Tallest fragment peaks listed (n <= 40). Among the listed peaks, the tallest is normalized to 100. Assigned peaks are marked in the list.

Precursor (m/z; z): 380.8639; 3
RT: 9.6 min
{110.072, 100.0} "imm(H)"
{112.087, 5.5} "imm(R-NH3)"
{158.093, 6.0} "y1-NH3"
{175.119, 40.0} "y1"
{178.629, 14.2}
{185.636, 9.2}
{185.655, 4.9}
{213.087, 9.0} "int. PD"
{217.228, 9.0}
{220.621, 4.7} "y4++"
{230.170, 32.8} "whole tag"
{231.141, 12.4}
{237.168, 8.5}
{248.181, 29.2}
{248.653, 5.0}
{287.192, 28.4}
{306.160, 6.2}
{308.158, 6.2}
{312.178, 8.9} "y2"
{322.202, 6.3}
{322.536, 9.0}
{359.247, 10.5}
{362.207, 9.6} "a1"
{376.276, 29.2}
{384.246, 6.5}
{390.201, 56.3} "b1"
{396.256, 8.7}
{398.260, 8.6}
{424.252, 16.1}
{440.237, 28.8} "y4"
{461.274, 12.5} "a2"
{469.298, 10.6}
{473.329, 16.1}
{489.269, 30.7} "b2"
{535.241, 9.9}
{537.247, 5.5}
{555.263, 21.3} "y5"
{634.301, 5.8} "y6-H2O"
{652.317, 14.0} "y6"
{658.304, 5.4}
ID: [TMT6plex]-C[Carbamidomethyl]VPDGAHR (prob. 99%)
Elemental formula: C44[13C]4H78N15[15N]O14S
Bond coverage: 6 of 7
Species: Rattus norvegicus

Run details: The origin of the sample is Rattus norvegicus. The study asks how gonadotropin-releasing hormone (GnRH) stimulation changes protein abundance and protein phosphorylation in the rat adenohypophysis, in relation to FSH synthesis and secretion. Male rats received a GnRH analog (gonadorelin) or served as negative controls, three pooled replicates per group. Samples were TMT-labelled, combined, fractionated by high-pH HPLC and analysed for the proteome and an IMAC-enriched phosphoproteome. Experimental condition: material: adenohypophysis; multiplexed conditions: negative control and GnRH (gonadorelin) treated. The protein sample was treated with trypsin for digestion. Fragmentation was carried out by HCD, with Q Exactive HF as the instrument.